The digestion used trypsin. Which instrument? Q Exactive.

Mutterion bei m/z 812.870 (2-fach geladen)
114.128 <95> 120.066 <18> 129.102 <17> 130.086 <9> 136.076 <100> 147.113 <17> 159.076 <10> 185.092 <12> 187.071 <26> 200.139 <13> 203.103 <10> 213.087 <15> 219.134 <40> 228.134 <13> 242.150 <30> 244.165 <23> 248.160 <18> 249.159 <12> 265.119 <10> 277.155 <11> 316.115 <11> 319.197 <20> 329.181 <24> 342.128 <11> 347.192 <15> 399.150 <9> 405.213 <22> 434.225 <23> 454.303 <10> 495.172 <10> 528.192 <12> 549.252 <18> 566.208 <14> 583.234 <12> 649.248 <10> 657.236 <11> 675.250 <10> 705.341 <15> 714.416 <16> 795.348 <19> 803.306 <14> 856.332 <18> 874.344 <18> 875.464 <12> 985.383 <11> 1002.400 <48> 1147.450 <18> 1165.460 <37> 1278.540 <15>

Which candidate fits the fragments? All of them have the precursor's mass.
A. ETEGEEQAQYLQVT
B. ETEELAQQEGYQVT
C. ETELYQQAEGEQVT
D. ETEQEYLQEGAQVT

Candidate A.

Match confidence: near certain, 99%
Fragment ions:
120.066: y1+
219.134: y2+
347.192: y3+
675.250: b6+
803.306: b7+
874.344: b8+
1002.400: b9+
1165.460: b10+
1278.540: b11+
329.181: y3-H2O+
213.087: b2-H2O+
342.128: b3-H2O+
399.150: b4-H2O+
528.192: b5-H2O+
657.236: b6-H2O+
856.332: b8-H2O+
985.383: b9-NH3+
1147.450: b10-H2O+
203.103: a2+
159.076: internal-EG-CO
187.071: internal-EG
200.139: internal-QV-CO
228.134: internal-QV
242.150: internal-LQ
249.159: internal-YL-CO
277.155: internal-YL
316.115: internal-EGE
405.213: internal-QYL
136.076: imm(Y)